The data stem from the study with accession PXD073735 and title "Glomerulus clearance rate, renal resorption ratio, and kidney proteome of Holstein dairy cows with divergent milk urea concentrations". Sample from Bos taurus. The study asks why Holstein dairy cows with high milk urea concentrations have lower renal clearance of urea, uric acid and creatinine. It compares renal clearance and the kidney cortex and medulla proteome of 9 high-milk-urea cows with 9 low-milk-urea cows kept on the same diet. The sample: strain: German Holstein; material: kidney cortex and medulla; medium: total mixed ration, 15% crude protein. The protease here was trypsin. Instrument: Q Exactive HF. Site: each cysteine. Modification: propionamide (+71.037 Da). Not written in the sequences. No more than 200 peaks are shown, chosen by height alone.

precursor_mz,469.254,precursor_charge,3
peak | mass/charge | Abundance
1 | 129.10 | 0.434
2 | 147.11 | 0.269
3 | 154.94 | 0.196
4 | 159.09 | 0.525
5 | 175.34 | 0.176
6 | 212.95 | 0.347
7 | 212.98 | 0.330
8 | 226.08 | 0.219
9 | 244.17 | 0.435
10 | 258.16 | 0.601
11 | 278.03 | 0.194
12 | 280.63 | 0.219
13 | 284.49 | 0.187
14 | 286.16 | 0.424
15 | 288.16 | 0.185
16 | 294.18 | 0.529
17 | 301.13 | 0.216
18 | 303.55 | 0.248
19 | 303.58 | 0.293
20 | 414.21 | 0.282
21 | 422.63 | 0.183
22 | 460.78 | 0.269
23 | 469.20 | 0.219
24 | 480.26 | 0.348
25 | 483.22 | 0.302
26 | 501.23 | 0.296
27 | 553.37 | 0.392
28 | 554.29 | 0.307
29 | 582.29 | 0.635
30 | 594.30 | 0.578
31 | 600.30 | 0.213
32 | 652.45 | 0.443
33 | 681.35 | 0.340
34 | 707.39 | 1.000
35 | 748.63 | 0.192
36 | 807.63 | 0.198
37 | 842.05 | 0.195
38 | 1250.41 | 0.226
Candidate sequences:
1) ENKEVVLNWFK | 99%
Formula: C66H100N16O18
Theoretical neutral mass: 1404.7402 Da
Stretches of unproven order: E1-E4
Fragment ions: 707.39 y_5 | 582.29 b_5-H2O | 594.30 y_4 | 294.18 y_2 | 159.09 immonium W | 129.10 y_1-H2O | 480.26 y_3 | 681.35 b_6-H2O | 483.22 b_4-H2O | 501.23 b_4 | 414.21 internal-LNW | 147.11 y_1 | 226.08 b_2-H2O | 301.13 internal-NW | 600.30 b_5